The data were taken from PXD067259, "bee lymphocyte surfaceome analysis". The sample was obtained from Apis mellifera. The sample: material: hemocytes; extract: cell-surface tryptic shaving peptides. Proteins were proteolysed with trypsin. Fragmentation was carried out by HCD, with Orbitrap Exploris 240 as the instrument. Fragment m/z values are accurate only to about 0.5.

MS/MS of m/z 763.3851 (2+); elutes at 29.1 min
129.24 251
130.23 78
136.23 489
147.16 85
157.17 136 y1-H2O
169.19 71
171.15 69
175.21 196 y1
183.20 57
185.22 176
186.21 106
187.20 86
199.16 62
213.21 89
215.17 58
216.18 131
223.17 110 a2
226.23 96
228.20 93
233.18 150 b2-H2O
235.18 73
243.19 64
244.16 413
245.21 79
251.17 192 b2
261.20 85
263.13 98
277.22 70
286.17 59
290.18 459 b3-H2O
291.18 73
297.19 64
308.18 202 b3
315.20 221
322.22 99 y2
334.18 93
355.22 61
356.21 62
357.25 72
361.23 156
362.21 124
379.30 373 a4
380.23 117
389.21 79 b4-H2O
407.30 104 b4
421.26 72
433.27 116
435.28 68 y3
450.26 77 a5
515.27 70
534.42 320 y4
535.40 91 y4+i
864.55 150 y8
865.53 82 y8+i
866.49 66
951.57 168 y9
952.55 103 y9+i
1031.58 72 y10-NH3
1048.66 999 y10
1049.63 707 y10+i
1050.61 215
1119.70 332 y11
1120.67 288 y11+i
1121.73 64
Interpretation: YSGVAPSTGGDVIFR - very high
Mods: none; Chemical formula: C68H104N18O22; Calculated mass: 1524.7573 Da; Mass error: -1.1 ppm; Intensity explained: 55%; Protein's organism: Apis mellifera; Neutral mass: 1524.756 Da